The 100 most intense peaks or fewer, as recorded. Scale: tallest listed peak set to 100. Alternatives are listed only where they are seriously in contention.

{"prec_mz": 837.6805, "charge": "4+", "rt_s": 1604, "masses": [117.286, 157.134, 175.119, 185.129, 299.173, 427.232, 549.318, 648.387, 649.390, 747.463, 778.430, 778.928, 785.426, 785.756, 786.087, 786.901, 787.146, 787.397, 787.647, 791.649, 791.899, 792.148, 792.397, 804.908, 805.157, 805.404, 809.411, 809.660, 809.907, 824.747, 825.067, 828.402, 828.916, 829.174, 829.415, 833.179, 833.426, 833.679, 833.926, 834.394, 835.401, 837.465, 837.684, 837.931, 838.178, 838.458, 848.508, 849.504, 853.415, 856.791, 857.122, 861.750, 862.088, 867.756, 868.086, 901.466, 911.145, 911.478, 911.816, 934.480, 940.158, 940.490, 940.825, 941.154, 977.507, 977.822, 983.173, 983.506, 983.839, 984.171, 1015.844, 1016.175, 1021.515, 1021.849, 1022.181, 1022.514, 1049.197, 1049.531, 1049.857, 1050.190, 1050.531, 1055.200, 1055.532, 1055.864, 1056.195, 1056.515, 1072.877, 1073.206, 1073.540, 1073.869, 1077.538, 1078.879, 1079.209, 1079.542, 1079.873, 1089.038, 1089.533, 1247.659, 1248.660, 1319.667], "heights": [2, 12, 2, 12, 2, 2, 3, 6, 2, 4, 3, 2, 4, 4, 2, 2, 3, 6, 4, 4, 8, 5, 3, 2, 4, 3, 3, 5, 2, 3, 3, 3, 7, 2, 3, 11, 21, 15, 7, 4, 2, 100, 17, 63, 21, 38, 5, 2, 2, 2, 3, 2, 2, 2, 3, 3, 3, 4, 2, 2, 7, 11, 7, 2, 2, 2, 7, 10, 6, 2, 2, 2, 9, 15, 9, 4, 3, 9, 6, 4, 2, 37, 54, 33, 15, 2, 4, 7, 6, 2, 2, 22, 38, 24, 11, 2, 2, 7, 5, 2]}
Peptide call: IATDESYVDREGNKVDRVEWHTVVVFQR
Estimated confidence: almost certain, 99%
Molecular formula: C147H227N43O47; Theoretical neutral mass: 3346.6695 Da; Explained intensity: 69%; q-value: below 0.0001; Protein: Single-stranded DNA-binding protein (ssb, Q729X5); Species: Nitratidesulfovibrio vulgaris; Order not fixed by the main ion series: V8-D9, R10-D16, R17-E19, W20-H21, V25-Q27
Ion assignments: 157.134 = a2 | 175.119 = y1 | 185.129 = b2 | 549.318 = y4 | 648.387 = y5 | 649.390 = y5 isotope | 747.463 = y6 | 778.430 = y12++ | 778.928 = y12++ isotope | 785.426 = y19+++ | 785.756 = y19+++ isotope | 786.087 = y19+++ 2nd isotope | 791.649 = y26++++ | 791.899 = y26++++ isotope | 792.148 = y26++++ 2nd isotope | 792.397 = y26++++ 3rd isotope | 809.411 = y27++++ | 809.660 = y27++++ isotope | 809.907 = y27++++ 2nd isotope | 833.179 = prec-H2O++++ | 833.426 = prec-NH3++++ | 833.679 = prec-NH3++++ isotope | 833.926 = prec-NH3++++ 2nd isotope | 837.684 = prec++++ | 837.931 = prec++++ isotope | 838.178 = prec++++ 2nd isotope | 848.508 = y7 | 849.504 = y7 isotope | 856.791 = y21+++ | 857.122 = y21+++ isotope | 867.756 = b22+++ | 868.086 = b22+++ isotope | 911.145 = y22+++ | 911.478 = y22+++ isotope | 911.816 = y22+++ 2nd isotope | 940.158 = y23+++ | 940.490 = y23+++ isotope | 940.825 = y23+++ 2nd isotope | 941.154 = y23+++ 3rd isotope | 983.173 = y24+++ | 983.506 = y24+++ isotope | 983.839 = y24+++ 2nd isotope | 984.171 = y24+++ 3rd isotope | 1021.515 = y25+++ | 1021.849 = y25+++ isotope | 1022.181 = y25+++ 2nd isotope | 1022.514 = y25+++ 3rd isotope | 1055.200 = y26+++ | 1055.532 = y26+++ isotope | 1055.864 = y26+++ 2nd isotope | 1056.195 = y26+++ 3rd isotope | 1078.879 = y27+++ | 1079.209 = y27+++ isotope | 1079.542 = y27+++ 2nd isotope | 1079.873 = y27+++ 3rd isotope | 1089.038 = b19++ | 1089.533 = b19++ isotope

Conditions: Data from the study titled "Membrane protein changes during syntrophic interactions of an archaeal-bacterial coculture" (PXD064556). Species in the dataset: Nitratidesulfovibrio vulgaris str. Hildenborough and Methanococcus maripaludis S2. Recorded for this sample: material: whole cells; medium: CCMA medium, anaerobic, 37 °C; time: stationary phase. Digestion: trypsin. Fragmentation by HCD; spectra measured on Orbitrap Exploris 480.